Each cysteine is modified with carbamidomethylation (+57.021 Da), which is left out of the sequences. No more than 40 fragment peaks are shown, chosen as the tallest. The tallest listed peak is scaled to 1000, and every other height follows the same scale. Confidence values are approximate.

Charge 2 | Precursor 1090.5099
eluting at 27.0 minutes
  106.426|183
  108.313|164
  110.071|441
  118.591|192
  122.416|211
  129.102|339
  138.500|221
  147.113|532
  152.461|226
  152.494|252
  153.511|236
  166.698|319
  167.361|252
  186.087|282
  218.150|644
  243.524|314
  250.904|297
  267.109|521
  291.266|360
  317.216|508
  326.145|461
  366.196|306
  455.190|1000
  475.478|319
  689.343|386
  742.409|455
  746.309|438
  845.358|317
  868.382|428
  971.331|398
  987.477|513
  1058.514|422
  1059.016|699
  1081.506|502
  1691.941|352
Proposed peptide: TSHEYQKIEM(ox)IDQDEVAK (fairly confident)
Mods: oxidation on M10; Chemical formula: C92H146N24O35S; Precursor mass error: -2.3 ppm; Explained intensity: 55%; Cleavages seen: 8 of 17; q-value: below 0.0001; Measured neutral mass: 2179.005 Da
Peak identities: y1 = 147.113, y2 = 218.150, y3 = 317.216, y6 = 689.343, b3 = 326.145, b4 = 455.190, b6 = 746.309, b8 = 987.477, y1-H2O = 129.102, precursor-CH4SO^2 = 1058.514, precursor-H2O^2 = 1081.506, int HE = 267.109, Imm-H = 110.071, precursor-CH4SO^2 isotope = 1059.016

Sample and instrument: The specimen is from Prevotella intermedia ATCC 25611 = DSM 20706. Recorded for this sample: strain: ATCC 25611; medium: brain-heart infusion and tryptic soy broth with hemin, vitamin K and cysteine; time: 24 h growth. Digestion protease: trypsin. Note that the instrument was Orbitrap Fusion Lumos.